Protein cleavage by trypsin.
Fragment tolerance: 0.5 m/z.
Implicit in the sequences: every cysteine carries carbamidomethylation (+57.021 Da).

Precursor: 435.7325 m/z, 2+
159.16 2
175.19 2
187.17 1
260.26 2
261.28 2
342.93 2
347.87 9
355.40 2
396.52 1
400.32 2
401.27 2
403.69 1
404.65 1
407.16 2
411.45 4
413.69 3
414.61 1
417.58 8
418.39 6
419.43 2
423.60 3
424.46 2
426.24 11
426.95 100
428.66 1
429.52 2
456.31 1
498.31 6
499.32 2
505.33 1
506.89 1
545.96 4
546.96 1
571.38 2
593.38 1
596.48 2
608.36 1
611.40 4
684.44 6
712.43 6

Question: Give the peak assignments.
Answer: 411.45: y3 +TYK, 498.31: y4 +S, 611.40: y5 +I, 712.43: y6 +T, 159.16: b2 +TG, 347.87: y6-H2O^2, 426.95: precursor-H2O^2, 499.32: y4 iso1

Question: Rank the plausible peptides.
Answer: TGTISTYK, probability 95%